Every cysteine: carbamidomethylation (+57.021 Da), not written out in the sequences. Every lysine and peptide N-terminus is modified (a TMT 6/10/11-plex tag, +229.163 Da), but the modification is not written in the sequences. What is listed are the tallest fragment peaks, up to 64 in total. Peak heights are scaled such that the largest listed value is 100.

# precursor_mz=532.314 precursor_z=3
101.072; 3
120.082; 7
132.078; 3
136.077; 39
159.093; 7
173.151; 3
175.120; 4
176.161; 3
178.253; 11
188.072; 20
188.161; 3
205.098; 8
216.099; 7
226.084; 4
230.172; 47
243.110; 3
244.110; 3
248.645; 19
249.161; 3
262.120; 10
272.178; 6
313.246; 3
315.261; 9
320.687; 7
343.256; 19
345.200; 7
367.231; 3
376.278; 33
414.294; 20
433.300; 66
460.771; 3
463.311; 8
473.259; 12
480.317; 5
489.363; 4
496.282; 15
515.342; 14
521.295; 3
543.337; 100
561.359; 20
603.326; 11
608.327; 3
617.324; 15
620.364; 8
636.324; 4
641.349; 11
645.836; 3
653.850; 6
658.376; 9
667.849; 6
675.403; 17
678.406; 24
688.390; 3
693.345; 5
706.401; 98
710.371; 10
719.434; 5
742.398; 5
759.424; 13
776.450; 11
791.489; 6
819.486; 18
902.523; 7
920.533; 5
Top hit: LAEYITNQGK (near certain)
PTMs: only the fixed ones
Formula: C66[13C]8H121N15[15N]2O21
Monoisotopic mass: 1593.9132 Da
Cleavages seen: 9 of 9
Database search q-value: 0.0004
Protein: tRNA pseudouridine synthase B (truB, B8FR03)
Protein positions: 55-64
Order taken from the database: none
Peak labels: 101.07 -> imm(Q) | 136.08 -> imm(Y) | 216.10 -> internal TN | 230.17 -> intact tag | 243.11 -> internal NQ | 315.26 -> a1 | 343.26 -> b1 | 376.28 -> y1 | 414.29 -> b2 | 433.30 -> y2 | 515.34 -> a3 | 543.34 -> b3 | 561.36 -> y3 | 658.38 -> y4-NH3 | 675.40 -> y4 | 678.41 -> a4 | 688.39 -> b4-H2O | 706.40 -> b4 | 759.42 -> y5-NH3 | 776.45 -> y5 | 791.49 -> a5 | 819.49 -> b5 | 902.52 -> b6-H2O | 920.53 -> b6

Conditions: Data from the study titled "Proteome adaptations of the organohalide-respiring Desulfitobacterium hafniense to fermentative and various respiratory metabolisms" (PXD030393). The sample analysed here came from Desulfitobacterium hafniense DCB-2. Experimental condition: strain: DCB-2; material: cells; extract: OFF-Gel peptide fraction; fraction: 07. Enzyme used for proteolysis: trypsin. The mass spectrometer used was Orbitrap Fusion Lumos, with HCD as the fragmentation method.